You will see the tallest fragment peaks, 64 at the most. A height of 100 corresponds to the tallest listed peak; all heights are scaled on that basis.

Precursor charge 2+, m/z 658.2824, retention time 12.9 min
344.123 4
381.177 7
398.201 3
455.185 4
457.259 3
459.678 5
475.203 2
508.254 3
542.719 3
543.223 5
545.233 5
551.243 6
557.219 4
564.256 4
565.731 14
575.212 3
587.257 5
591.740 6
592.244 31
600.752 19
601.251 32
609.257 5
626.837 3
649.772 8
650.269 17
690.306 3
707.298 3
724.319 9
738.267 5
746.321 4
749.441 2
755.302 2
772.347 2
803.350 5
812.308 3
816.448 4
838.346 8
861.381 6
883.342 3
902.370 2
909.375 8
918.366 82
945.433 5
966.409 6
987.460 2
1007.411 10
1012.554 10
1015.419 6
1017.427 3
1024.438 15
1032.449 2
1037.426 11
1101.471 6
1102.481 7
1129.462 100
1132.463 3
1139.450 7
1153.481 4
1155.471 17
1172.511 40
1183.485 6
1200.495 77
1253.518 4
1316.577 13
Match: YQYHPGGDPNAP (near certain, 99%)
Molecular formula: C59H78N16O19
Calculated mass: 1314.5629 Da
Explained intensity: 58%
Bonds covered: 8 of 11
Protein match: Uncharacterized protein (PDIGIT_LOCUS10819, A0A9W4UKL6)
Observed mass: 1314.550 Da
Fragment ions: b10 = 1129.462 | b8 = 918.366 | b11 = 1200.495 | b4 = 592.244 | b11(2+) = 600.752 | y10 = 1024.438 | y10-NH3 = 1007.411 | y8 = 724.319 | precursor-NH3(2+) = 649.772 | a10 isotope = 1102.481 | y4-NH3 = 381.177 | y9 = 861.381 | b11-H2O(2+) = 591.740 | b9 = 1015.419 | a10 = 1101.471 | y7-H2O = 609.257 | b6 = 746.321 | b3 = 455.185 | a4 = 564.256 | y4 = 398.201 | y8-NH3 = 707.298

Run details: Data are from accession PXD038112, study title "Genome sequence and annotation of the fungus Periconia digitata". This one is from Periconia digitata. Sample conditions: strain: Y3 (CNCM I-4278); material: mycelium. The proteins underwent trypsin digestion. The data come from timsTOF Pro.